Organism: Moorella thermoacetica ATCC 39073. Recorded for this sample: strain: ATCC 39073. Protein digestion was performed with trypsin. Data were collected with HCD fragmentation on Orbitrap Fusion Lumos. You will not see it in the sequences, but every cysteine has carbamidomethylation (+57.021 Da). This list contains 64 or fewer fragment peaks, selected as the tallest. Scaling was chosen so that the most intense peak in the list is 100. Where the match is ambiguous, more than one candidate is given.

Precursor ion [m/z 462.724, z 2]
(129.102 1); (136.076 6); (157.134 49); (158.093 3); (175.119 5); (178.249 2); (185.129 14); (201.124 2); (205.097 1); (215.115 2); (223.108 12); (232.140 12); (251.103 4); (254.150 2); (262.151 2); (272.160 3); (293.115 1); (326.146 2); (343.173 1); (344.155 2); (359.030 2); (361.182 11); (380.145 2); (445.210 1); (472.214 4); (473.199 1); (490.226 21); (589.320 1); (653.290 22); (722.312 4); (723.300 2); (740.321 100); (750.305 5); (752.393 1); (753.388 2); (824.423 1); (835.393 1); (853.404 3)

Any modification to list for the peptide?
Nope.

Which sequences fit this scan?
ALSYEEGR - confident

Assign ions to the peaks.
136.08 imm(Y)
157.13 a2
158.09 y1-17
175.12 y1
185.13 b2
201.12 int LS
215.12 y2-17
223.11 int SY-28
232.14 y2
251.10 int SY
254.15 b3-18
272.16 b3
293.12 int YE
343.17 y3-18
344.16 y3-17
361.18 y3
380.15 int SYE
472.21 y4-18
473.20 y4-17
490.23 y4
653.29 y5
722.31 y6-18
723.30 y6-17
740.32 y6
835.39 y7-18
853.40 y7